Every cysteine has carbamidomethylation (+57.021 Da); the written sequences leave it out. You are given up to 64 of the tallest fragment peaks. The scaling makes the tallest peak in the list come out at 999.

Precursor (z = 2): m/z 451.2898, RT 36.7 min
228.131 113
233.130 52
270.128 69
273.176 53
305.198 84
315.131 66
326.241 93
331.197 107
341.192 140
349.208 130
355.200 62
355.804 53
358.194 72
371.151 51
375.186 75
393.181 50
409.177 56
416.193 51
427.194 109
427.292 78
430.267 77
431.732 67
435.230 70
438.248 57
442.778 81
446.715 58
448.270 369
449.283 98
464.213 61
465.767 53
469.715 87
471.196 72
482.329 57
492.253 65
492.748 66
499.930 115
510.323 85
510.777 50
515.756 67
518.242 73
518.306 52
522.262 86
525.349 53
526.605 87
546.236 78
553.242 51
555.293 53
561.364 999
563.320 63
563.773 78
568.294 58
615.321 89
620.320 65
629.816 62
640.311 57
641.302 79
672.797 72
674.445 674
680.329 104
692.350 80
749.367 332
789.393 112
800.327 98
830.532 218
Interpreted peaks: 561.36 (y5) | 674.45 (y6 +I) | 228.13 (b2 +QV) | 442.78 (parent-17^2) | 427.29 (internal VITL)
Assignment: QVITLLSK
Probability correct: 0.65
Lower-ranked matches: none of these (prob. 0.35)

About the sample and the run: Sample species: Flavobacterium johnsoniae. Conditions of this sample: medium: CYE medium. The sample was digested using trypsin. Spectra were acquired on timsTOF Pro.